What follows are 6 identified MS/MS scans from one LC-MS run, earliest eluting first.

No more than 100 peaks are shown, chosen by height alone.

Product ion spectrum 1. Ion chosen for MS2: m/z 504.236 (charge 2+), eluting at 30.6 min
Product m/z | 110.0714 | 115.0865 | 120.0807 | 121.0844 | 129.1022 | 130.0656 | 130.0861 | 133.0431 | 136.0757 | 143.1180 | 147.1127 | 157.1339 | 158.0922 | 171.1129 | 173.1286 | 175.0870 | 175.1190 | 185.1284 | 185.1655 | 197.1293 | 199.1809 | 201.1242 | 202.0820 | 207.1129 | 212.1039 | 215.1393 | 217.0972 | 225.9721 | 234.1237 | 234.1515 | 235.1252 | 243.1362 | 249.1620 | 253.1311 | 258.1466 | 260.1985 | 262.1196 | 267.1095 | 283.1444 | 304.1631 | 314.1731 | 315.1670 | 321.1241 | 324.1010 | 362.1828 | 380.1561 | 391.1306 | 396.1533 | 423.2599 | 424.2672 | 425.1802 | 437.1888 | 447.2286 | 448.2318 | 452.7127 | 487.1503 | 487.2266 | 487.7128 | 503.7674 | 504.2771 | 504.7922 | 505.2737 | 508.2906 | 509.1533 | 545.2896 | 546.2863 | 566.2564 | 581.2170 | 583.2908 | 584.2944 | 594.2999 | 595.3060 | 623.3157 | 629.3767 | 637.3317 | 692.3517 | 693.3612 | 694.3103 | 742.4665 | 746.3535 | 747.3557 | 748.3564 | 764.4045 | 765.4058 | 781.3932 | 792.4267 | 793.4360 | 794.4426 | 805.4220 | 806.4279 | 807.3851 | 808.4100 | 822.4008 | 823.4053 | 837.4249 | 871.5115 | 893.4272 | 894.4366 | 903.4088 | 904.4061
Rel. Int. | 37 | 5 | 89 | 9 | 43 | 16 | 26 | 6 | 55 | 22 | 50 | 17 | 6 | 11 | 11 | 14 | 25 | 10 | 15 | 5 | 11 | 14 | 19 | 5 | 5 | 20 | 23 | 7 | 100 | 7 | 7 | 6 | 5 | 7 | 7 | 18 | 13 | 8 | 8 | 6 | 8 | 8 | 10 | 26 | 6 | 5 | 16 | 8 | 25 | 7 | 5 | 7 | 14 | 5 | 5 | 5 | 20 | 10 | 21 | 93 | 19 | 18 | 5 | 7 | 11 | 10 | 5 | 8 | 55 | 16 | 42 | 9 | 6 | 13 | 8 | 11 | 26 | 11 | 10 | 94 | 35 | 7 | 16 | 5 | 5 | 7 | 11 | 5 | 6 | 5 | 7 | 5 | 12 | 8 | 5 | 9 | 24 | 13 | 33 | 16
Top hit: NFYC(cam)YLK - 0.99
Annotation: a_2 234.1237, y_5 746.3535, Imm-F 120.0807, y_4 583.2908, Imm-Y 136.0757, y_1 147.1127, y_1-H2O 129.1022, y_5 13C 747.3557, y_1-NH3 130.0861, y_3 423.2599, y_6 893.4272, y_2 260.1985, y_4 13C 584.2944, b_2 262.1196, y_6 13C 894.4366, Imm-F 13C 121.0844, y_5 13C2 748.3564, a_2 13C 235.1252, internal-C(cam)YL 437.1888, y_3 13C 424.2672, Imm-C(cam) 133.0431, b_3 425.1802, y_4-NH3 566.2564

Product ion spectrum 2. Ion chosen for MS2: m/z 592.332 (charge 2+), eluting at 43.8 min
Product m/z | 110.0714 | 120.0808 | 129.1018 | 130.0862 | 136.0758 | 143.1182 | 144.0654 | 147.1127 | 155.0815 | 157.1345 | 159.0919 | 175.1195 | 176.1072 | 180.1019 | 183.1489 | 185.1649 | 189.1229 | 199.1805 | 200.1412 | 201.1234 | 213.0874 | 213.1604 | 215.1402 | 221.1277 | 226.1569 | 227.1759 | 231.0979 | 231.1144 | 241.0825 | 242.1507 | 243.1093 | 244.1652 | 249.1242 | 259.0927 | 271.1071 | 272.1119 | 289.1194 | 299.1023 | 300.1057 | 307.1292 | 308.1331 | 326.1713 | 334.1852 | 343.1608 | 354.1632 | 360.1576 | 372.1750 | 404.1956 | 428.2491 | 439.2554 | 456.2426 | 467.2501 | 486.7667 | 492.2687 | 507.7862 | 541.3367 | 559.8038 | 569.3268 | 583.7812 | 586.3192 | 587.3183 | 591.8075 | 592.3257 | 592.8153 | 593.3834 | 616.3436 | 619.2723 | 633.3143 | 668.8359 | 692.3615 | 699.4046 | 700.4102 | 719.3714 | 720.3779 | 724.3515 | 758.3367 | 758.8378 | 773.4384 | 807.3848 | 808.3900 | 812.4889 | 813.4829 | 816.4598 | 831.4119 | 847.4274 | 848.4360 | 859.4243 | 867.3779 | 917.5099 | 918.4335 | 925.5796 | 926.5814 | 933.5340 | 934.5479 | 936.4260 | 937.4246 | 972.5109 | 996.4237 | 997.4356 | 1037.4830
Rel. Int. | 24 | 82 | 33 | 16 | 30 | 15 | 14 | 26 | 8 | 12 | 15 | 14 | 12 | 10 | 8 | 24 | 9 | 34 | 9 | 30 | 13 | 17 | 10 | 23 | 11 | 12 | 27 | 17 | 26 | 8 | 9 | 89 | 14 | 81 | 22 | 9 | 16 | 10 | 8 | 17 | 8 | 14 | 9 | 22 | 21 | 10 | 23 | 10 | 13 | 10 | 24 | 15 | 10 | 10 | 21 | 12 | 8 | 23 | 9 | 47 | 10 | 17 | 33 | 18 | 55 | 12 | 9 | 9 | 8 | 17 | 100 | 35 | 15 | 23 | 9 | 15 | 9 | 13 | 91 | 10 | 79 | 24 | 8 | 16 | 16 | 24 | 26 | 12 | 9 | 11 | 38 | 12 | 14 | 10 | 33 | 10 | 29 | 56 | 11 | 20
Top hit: EEIILDNIPK - 0.99
Annotation: y_6 699.4046, y_2 244.1652, b_2 259.0927, y_7 812.4889, y_5 586.3192, y_8 925.5796, y_6 13C 700.4102, y_1-H2O 129.1018, a_2 231.0979, y_1 147.1127, b_2-H2O 241.0825, b_3 372.1750, internal-LDN 343.1608, b_3-H2O 354.1632, y_1-NH3 130.0862, b_4-H2O 467.2501, y_8 13C 926.5814, y_2-H2O 226.1569, y_5 13C 587.3183
Apparently also in the isolation window: GIPTSLAADALR, 2+, precursor 592.83. Ions: y_1 175.1195, b_5 456.2426, b_6 569.3268, y_6 616.3436, y_8 816.4598, y_9 917.5099

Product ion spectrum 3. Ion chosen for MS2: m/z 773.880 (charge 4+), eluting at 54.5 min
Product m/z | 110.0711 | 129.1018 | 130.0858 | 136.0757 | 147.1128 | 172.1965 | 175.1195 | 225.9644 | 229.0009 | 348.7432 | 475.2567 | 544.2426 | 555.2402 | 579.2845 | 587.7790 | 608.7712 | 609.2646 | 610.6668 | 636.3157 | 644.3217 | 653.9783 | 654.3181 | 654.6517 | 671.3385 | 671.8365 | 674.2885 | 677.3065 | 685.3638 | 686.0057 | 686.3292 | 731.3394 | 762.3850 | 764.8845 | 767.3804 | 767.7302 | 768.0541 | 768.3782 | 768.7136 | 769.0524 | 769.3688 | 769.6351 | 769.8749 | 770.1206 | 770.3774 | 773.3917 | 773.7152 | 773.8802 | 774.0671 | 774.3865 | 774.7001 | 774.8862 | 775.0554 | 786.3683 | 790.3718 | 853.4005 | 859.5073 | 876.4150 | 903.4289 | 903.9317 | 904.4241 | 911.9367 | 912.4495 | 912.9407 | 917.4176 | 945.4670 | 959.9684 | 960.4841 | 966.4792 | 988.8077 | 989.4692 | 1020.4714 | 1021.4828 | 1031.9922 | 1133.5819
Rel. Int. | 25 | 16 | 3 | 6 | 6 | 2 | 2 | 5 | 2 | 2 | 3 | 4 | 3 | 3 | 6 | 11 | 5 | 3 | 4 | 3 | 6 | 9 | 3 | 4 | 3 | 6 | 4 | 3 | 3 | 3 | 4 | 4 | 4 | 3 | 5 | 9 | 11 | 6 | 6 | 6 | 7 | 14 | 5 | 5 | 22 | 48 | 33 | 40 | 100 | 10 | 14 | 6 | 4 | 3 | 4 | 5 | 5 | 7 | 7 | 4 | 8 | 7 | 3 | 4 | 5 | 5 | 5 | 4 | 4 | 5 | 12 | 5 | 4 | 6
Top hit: KMDEYVASLHLTTFDAHLTELSDEQAK - 0.90
Annotation: parent^4 773.8802, Imm-H 110.0711, y_1-H2O 129.1018, y_9 1020.4714, b_20^3 768.3782, b_17^3 13C 654.3181, b_16^2 911.9367, y_16^2 903.4289, parent-NH3^4 769.6351, y_16^2 13C 903.9317, y_1 147.1128, b_20^3 13C 768.7136, b_10^2 587.7790, b_17^3 653.9783, parent-H2O^4 769.3688, b_20^3 13C2 769.0524, y_10 1133.5819, Imm-Y 136.0757, y_17^2 959.9684, y_9 13C 1021.4828, b_15^2 876.4150, y_12^2 671.3385, y_6 677.3065, y_26^3 988.8077, b_12-NH3^2 686.3292, y_1-NH3 130.0858, b_11^2 644.3217, y_12^2 13C 671.8365, y_4 475.2567, b_17^3 13C2 654.6517, y_18^3 686.0057

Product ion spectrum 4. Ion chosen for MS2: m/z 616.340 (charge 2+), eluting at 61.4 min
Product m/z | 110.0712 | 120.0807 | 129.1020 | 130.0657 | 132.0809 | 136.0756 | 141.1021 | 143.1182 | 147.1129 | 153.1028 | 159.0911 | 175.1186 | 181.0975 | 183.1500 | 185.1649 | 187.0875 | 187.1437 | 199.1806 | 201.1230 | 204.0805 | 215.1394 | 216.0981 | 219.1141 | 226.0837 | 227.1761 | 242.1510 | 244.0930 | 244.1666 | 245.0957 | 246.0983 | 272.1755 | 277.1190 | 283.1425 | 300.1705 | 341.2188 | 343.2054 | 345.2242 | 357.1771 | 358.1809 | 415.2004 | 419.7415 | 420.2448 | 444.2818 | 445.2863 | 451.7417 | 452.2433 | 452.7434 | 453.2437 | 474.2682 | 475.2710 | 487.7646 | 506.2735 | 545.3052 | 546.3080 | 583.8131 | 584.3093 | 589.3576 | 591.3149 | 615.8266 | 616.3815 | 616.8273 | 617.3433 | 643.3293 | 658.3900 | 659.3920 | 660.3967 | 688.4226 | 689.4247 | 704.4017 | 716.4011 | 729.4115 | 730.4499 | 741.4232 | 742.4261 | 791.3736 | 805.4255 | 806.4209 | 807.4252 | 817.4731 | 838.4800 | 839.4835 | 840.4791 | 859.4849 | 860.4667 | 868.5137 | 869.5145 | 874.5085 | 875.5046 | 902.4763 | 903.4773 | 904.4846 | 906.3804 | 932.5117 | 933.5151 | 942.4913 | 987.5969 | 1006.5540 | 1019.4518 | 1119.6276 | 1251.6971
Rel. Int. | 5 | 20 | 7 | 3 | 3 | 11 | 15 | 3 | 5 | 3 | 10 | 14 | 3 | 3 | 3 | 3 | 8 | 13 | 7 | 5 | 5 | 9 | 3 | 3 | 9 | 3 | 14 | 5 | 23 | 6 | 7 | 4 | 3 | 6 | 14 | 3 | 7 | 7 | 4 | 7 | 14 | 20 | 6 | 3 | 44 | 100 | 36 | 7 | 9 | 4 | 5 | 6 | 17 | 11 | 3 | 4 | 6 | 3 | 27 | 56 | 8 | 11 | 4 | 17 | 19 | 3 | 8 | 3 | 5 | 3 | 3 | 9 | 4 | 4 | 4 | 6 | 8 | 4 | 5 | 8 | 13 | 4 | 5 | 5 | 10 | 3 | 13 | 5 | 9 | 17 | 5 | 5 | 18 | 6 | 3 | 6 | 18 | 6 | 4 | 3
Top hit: LWDLLM(ox)PTVK - 0.90
Annotation: y_8 932.5117, y_8-CH4SO 868.5137, Imm-W 159.0911, b_3 415.2004, a_2 272.1755, y_1-H2O 129.1020, y_4 444.2818, y_8 13C 933.5151, b_2 300.1705, y_1 147.1129, y_6 704.4017, y_8-CH4SO 13C 869.5145, y_4 13C 445.2863, y_5 591.3149

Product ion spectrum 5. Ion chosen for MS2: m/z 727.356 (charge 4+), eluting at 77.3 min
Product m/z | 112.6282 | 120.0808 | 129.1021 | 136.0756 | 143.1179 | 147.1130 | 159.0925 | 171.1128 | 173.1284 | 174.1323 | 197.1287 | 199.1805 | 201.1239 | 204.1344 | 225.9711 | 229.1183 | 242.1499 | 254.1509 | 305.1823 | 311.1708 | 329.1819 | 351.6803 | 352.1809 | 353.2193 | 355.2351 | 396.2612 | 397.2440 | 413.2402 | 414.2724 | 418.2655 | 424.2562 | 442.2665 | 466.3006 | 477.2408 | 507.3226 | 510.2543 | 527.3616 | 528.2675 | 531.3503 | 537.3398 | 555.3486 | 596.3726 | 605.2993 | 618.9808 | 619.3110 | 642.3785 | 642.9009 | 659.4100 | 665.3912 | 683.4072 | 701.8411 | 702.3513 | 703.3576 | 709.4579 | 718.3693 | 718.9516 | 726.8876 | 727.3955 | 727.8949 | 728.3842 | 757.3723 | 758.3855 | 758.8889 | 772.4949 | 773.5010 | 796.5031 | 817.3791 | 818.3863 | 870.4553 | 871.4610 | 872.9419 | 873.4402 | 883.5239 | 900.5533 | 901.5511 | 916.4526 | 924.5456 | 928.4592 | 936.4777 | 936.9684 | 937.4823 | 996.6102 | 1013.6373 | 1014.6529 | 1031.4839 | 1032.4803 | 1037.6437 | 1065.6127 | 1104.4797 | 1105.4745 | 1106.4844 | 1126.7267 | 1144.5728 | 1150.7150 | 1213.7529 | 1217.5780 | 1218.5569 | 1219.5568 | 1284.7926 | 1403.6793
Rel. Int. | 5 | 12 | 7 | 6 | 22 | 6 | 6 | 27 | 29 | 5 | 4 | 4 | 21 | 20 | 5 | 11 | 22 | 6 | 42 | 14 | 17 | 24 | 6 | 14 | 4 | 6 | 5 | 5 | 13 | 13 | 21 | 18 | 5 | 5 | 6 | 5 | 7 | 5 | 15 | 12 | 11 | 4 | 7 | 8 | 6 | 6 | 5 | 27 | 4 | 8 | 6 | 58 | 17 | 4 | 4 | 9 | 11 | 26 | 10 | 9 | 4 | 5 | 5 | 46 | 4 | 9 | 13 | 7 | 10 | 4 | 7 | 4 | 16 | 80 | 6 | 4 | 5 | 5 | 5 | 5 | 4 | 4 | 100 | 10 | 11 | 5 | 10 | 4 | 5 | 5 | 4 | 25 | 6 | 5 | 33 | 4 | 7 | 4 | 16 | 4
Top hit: EVIDAISAAISSTSGC(cam)SLLDVDPGASTNR - 0.99
Annotation: y_7 702.3513, y_7^2 351.6803, a_2 201.1239, y_7 13C 703.3576, y_8 817.3791, b_2 229.1183, y_10 1031.4839, b_9 870.4553, y_8 13C 818.3863, y_6 605.2993, y_11 1144.5728, y_7^2 13C 352.1809, y_4 477.2408, b_5-H2O 510.2543, y_10 13C 1032.4803, b_5 528.2675, y_9 916.4526, b_9 13C 871.4610
Apparently also in the isolation window: GLASLLQLQLITGK, 2+, precursor 727.95. Ions: y_1 147.1130, b_2 171.1128, y_2 204.1344, b_3 242.1499, y_3 305.1823, b_4 329.1819, y_4 418.2655, b_5 442.2665, y_5 531.3503, b_6 555.3486, y_6 659.4100, b_7 683.4072, y_7 772.4949, y_8 900.5533, b_9 924.5456, y_9 1013.6373, y_10 1126.7267, b_11 1150.7150, y_11 1213.7529, y_12 1284.7926

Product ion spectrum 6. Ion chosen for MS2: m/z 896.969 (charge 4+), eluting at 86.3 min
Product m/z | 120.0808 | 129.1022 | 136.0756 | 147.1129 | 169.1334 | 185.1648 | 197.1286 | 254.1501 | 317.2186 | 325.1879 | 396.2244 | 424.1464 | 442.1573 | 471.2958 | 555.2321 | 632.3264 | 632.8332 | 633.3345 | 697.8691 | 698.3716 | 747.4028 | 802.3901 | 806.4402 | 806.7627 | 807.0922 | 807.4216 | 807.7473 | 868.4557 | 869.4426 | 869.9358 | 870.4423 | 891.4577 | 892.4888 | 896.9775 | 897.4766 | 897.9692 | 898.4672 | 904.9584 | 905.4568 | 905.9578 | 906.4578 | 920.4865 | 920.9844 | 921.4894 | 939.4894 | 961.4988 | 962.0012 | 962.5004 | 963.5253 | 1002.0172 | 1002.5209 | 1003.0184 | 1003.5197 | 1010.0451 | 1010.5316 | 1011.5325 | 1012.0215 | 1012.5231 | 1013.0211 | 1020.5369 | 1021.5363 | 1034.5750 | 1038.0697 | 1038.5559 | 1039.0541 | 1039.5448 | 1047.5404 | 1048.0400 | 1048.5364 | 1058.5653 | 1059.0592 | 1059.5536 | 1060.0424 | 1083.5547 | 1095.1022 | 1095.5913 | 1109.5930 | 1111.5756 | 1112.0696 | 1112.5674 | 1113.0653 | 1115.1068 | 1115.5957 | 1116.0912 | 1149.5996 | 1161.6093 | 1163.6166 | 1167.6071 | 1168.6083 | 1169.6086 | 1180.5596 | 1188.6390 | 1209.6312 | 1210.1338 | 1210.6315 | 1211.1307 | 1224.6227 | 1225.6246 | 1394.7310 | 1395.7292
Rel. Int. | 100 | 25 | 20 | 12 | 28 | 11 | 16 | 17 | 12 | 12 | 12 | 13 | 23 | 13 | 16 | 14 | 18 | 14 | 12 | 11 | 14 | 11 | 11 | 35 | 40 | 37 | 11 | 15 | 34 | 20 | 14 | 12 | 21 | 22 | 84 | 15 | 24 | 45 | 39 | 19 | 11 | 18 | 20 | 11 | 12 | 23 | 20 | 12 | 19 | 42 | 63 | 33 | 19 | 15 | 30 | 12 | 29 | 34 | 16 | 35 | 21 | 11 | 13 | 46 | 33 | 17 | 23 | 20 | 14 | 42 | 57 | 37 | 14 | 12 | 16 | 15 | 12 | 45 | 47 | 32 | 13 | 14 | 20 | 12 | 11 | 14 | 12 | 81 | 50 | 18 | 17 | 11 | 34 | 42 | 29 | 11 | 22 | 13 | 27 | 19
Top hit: KLDGLTTSFGFPVGAATLADEVGIDVAAHVAEDLGK - 0.99
Annotation: Imm-F 120.0808, b_11 1167.6071, b_10-H2O 1002.5209, b_11 13C 1168.6083, y_23^2 13C 1112.0696, y_23^2 1111.5756, y_18^2 904.9584, y_25^2 13C 1210.1338, y_25^3 13C 807.0922, y_18^2 13C 905.4568, y_25^3 13C2 807.4216, b_10 1020.5369, y_25^3 806.7627, y_17^2 869.4426, y_20^2 13C 1012.5231, y_25^2 1209.6312, y_23^2 13C2 1112.5674, y_10 1010.5316, y_25^2 13C2 1210.6315, y_20^2 1012.0215, internal-PV-CO 169.1334, y_14 1394.7310, y_1-H2O 129.1022, y_21^2 1047.5404, y_19^2 961.4988, y_12 1224.6227, b_10 13C 1021.5363, y_19^2 13C 962.0012, y_21^2 13C 1048.0400, b_10-H2O 13C 1003.5197, y_14 13C 1395.7292, y_18^2 13C2 905.9578, b_9 963.5253, b_11 13C2 1169.6086, b_12^2 632.8332, internal-PVG 254.1501, internal-PV 197.1286, y_20^2 13C2 1013.0211, y_8 868.4557, y_21^2 13C2 1048.5364, y_15^2 747.4028, y_6 632.3264, b_12^2 13C 633.3345, y_12 13C 1225.6246, y_23^2 13C3 1113.0653, y_9 939.4894, y_1 147.1129, y_19^2 13C2 962.5004, y_14^2 697.8691, internal-PVGA 325.1879, y_10 13C 1011.5325, b_4-H2O 396.2244, y_3 317.2186, y_11 1109.5930, y_25^2 13C3 1211.1307, y_18^2 13C3 906.4578, y_14^2 13C 698.3716, b_11-H2O 1149.5996

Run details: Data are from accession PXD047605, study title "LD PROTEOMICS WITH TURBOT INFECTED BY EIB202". The material is from Scophthalmus maximus. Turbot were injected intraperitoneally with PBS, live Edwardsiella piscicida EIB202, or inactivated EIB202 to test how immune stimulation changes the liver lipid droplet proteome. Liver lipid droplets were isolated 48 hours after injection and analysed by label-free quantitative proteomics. Sample conditions: material: liver lipid droplets; time: 48 hours post-injection; treatment: PBS injection (control). The proteins were cleaved with trypsin. Instrument: Q Exactive HF (fragmentation by HCD).